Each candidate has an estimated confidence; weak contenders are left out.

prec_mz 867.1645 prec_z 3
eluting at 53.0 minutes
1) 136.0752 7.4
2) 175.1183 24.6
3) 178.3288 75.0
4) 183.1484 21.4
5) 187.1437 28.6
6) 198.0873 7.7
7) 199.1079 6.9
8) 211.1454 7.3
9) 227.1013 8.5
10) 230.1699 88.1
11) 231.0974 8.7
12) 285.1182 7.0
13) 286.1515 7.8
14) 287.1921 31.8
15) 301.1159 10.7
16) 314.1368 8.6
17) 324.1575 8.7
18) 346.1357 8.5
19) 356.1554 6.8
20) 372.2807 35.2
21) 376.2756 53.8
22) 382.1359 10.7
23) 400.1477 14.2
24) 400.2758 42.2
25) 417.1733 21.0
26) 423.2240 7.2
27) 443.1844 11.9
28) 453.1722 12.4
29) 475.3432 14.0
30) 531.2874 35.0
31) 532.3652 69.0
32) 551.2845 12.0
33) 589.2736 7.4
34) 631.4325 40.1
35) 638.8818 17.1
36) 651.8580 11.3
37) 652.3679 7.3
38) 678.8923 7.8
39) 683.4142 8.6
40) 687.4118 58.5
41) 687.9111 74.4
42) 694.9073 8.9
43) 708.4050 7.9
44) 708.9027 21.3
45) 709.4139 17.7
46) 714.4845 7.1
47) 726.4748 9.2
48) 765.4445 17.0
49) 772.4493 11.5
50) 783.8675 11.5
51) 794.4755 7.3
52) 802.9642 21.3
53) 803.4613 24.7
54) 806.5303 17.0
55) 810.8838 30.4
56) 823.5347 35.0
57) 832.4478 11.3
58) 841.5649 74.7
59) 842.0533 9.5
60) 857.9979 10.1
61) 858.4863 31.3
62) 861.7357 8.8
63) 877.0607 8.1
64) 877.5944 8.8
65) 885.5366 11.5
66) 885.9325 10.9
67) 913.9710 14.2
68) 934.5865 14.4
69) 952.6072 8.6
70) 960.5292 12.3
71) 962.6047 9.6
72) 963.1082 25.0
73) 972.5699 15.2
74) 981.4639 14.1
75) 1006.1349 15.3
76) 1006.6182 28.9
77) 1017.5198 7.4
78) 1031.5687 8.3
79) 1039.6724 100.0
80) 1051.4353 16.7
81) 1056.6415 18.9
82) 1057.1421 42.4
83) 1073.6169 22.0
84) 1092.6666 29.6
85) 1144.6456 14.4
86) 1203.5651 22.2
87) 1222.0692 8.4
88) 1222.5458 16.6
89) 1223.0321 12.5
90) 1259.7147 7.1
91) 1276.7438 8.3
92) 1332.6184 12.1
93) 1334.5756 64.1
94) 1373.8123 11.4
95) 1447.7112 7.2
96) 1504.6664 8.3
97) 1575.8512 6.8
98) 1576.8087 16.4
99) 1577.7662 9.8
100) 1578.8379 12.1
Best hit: SSGNAATSGNAATK(+229.16)IPTPIVGVK(+229.16)
Confidence: very strong, 99%
Modified residues: a TMT 6/10/11-plex tag on K14 and a TMT 6/10/11-plex tag on K23
Calculated monoisotopic mass: 2598.4747 Da
Matched intensity: 28%
Backbone bonds with an ion: 11 of 22
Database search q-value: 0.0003
Taxon: Homo sapiens
Assignments:
230.1699 intact tag
346.1357 b4
376.2756 y1
400.1477 b5-NH3
417.1733 b5
475.3432 y2
532.3652 y3
631.4325 y4
841.5649 y6
877.0607 y13++
962.6047 y15++
1039.6724 y8
1056.6415 y17++
1057.1421 y17++ iso1

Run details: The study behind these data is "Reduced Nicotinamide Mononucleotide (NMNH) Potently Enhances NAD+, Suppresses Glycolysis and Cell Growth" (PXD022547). The sample comes from Homo sapiens. Proteins extracted in 8 M urea, reduced, alkylated, trypsin digested 14 h, TMT sixplex labelled, pooled, desalted, HPLC fractionated; nano-LC-MS/MS on Orbitrap Fusion Lumos in data-dependent acquisition. Recorded for this sample: material: cultured cells. The enzyme used for digestion was trypsin. MS2 spectra: HCD, acquired on Orbitrap Fusion Lumos.